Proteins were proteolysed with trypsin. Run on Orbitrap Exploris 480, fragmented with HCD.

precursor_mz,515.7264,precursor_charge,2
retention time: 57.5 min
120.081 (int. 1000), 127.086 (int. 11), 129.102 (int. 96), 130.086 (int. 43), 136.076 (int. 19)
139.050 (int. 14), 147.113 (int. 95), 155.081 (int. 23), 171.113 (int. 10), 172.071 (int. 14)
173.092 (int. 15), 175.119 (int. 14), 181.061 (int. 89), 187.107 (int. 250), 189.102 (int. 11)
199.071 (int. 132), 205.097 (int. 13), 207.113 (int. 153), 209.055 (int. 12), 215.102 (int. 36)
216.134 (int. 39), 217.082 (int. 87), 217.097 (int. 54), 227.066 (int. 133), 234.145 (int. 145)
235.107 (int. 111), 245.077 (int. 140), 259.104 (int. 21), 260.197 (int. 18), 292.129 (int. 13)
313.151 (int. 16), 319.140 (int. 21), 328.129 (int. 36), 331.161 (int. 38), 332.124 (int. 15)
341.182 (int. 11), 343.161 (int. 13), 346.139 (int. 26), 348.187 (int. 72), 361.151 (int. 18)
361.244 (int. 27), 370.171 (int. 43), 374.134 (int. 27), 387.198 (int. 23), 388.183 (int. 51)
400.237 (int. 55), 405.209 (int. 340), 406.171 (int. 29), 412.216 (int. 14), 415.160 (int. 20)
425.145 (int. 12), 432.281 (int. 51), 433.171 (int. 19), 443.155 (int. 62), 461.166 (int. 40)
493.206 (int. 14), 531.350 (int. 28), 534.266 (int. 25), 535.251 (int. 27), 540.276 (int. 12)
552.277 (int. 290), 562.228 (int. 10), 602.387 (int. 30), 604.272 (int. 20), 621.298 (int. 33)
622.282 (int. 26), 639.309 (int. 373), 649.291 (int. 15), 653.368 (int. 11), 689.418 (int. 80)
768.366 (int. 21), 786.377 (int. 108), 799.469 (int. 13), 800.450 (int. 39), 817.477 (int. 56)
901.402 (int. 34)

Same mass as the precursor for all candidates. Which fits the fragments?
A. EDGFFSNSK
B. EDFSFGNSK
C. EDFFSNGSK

EDFSFGNSK (B).

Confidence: near certain, 99%
Fragment matches:
* 147.113 = y1
* 234.145 = y2
* 348.187 = y3
* 405.209 = y4
* 552.277 = y5
* 639.309 = y6
* 786.377 = y7
* 901.402 = y8
* 245.077 = b2
* 129.102 = y1-18
* 130.086 = y1-17
* 216.134 = y2-18
* 331.161 = y3-17
* 387.198 = y4-18
* 388.183 = y4-17
* 534.266 = y5-18
* 535.251 = y5-17
* 621.298 = y6-18
* 622.282 = y6-17
* 768.366 = y7-18
* 227.066 = b2-18
* 374.134 = b3-18
* 461.166 = b4-18
* 217.082 = a2
* 172.071 = internal-GN
* 205.097 = internal-FG
* 207.113 = internal-FS-28
* 217.097 = internal-FS-18
* 235.107 = internal-FS
* 259.104 = internal-GNS
* 292.129 = internal-SFG
* 319.140 = internal-FGN
* 406.171 = internal-SFGN
* 120.081 = imm(F)